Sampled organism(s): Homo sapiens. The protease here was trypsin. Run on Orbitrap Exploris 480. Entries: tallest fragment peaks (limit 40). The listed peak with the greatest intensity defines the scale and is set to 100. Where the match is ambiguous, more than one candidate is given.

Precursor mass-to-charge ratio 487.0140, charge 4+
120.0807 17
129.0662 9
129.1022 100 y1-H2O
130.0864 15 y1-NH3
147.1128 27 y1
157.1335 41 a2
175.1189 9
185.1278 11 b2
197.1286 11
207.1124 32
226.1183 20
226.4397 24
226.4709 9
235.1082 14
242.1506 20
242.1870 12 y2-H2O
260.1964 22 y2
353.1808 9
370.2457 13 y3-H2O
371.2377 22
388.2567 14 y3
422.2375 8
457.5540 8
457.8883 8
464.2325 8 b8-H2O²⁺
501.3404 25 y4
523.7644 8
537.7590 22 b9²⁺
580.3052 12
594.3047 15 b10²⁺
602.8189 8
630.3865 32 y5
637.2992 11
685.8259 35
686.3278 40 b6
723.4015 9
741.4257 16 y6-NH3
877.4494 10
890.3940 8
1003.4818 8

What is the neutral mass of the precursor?
1944.027 Da, from (m/z − 1.00728) × 4.

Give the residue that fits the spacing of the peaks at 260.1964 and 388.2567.
The separation is 128.0603, consistent with glutamine (Q) at residue mass 128.0586.

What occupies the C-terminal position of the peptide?
Lysine [K].

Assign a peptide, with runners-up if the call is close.
  ALKDEEKMELQEIQLK (99%)